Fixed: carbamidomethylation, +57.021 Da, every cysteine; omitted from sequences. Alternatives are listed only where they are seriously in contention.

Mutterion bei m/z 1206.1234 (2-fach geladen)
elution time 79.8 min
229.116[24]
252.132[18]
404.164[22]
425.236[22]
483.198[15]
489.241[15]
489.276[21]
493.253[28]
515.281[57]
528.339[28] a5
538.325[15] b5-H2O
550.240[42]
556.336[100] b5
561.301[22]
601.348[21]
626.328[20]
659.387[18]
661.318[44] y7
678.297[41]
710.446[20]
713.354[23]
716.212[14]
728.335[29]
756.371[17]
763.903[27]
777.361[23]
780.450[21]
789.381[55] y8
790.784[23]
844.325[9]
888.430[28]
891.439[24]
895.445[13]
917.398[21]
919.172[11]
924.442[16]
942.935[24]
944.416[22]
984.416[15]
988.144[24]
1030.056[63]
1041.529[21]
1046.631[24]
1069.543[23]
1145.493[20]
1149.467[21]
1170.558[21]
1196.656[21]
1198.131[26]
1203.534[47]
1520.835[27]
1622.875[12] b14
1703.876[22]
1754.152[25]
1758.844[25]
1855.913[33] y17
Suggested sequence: TLLDIPLWEIADLEQPSGTGDK
Confidence: 60%
Alternative assignments: something unlisted (prob. 40%)

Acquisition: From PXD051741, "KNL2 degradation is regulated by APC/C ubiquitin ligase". The sample was prepared from Arabidopsis thaliana. Recorded for this sample: extract: IgG bead affinity purification, in-gel tryptic digest. The digestion used trypsin. Instrument for these spectra: maXis.